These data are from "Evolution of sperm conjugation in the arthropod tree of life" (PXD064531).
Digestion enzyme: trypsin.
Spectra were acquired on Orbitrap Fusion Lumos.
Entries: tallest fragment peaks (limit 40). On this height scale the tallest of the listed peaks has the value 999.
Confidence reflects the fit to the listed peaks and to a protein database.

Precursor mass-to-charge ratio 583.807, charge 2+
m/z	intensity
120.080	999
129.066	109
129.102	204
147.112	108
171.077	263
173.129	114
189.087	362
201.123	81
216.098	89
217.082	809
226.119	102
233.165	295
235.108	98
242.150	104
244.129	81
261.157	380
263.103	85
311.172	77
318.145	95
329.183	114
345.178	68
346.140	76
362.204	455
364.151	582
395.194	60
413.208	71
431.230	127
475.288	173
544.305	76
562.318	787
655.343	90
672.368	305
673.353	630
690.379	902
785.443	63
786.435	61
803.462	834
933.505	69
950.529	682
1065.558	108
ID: TDFLQSLTNK
Match probability: 99%
Lower-ranked matches: none in contention
Mods: none | Formula: C51H83N13O18 | Explained intensity: 88% | Backbone bonds with an ion: 9 of 9 | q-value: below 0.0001 | From protein: aconitate hydratase (g.43135, A0A1B6FJ31) | Neutral mass: 1165.599 Da | Order not shown by the fragments: none
Assignments:
147.112 y1
261.157 y2
362.204 y3
475.288 y4
562.318 y5
690.379 y6
803.462 y7
950.529 y8
1065.558 y9
217.082 b2
364.151 b3
129.102 y1-H2O
244.129 y2-NH3
345.178 y3-NH3
544.305 y5-H2O
672.368 y6-H2O
673.353 y6-NH3
786.435 y7-NH3
933.505 y8-NH3
346.140 b3-H2O
189.087 a2
173.129 internal SL-CO
201.123 internal SL
216.098 internal QS
235.108 internal DF-CO
242.150 internal LQ
263.103 internal DF
311.172 internal LQS-H2O
329.183 internal LQS
120.080 F immonium